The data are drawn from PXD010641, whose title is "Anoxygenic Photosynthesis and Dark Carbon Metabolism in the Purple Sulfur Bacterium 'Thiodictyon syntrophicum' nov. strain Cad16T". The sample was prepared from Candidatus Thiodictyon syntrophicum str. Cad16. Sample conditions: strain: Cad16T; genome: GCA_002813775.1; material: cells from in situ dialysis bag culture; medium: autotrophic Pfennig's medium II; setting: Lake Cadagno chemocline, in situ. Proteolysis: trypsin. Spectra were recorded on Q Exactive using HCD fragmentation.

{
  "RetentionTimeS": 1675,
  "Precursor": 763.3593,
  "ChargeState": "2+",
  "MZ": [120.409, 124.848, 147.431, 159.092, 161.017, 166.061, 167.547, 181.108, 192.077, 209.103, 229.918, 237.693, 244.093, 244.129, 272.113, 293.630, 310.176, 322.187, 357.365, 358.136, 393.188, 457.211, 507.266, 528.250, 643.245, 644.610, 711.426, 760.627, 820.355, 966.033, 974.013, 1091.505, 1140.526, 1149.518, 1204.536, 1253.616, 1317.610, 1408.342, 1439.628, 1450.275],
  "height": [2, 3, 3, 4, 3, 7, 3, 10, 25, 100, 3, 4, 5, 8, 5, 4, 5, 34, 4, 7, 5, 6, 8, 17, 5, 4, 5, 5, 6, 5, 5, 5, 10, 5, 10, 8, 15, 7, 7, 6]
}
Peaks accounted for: 310.176 (y2 +YK); 457.211 (y3 +M[Oxidation]); 528.250 (y4 +A); 820.355 (y6 +YE); 1204.536 (y10); 1317.610 (y11 +I); 209.103 (b2 +AH); 322.187 (b3 +I); 507.266 (b5 +NA); 1140.526 (y10-CH4SO); 1253.616 (y11-CH4SO); 181.108 (a2)
Peptide: AHINAAQYEAM[Oxidation]YK (prob. 0.99)
Theoretical neutral mass: 1524.7031 Da
Mass error: +0.6 ppm
Matched intensity: 60%
Bonds covered: 7 of 12
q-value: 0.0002
Taxon: Candidatus Thiodictyon
Stretches of unproven order: A1-H2, N4-A5, A6-Q7, Y8-E9, Y12-K13